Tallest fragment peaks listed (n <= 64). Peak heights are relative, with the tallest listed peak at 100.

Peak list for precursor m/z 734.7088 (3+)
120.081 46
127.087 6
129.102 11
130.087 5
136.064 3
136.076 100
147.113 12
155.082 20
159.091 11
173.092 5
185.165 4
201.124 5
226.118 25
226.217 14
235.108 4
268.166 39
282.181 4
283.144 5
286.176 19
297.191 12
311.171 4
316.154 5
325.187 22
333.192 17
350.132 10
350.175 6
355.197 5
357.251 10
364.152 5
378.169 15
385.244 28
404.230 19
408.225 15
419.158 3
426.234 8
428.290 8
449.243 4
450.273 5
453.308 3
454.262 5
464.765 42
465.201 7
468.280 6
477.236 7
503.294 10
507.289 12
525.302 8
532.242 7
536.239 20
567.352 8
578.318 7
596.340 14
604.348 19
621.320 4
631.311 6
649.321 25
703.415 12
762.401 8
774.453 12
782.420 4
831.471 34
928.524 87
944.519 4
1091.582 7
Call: ATLVC(+47.98)LISDFYPGAVTVAWK
Confidence: 0.90
PTMs: trioxidation on C5
Elemental formula: C102H156N22O30S
Calculated mass: 2201.1078 Da
Precursor mass error: -1.5 ppm
Matched intensity: 80%
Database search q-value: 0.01
Marked peaks:
immonium F: 120.081
y1-H2O: 129.102
y1-NH3: 130.087
immonium Y: 136.076
y1: 147.113
b2-H2O: 155.082
immonium W: 159.091
b2: 173.092
IS internal: 201.124
PGA internal: 226.118
b3-H2O: 268.166
b3: 286.176
PGAV internal: 325.187
y2: 333.192
SDF internal: 350.132
a4: 357.251
LVC(+47.98) internal: 364.152
C(+47.98)LI internal: 378.169
b4: 385.244
y3: 404.230
PGAVT internal: 426.234
y9++: 464.765
TLVC(+47.98) internal: 465.201
LVC(+47.98)L internal: 477.236
y4: 503.294
PGAVTV internal: 525.302
b5: 536.239
y5: 604.348
b6-H2O: 631.311
b6: 649.321
y6: 703.415
b7: 762.401
y7: 774.453
y8: 831.471
y9: 928.524
y10: 1091.582

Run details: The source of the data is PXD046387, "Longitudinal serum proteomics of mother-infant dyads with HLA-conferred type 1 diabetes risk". This sample is of Homo sapiens origin. Sample conditions: material: cord blood serum; clinical group: HLA-conferred type 1 diabetes risk; time: birth. Protein cleavage by trypsin. Instrument = Q Exactive HF; fragmentation = HCD.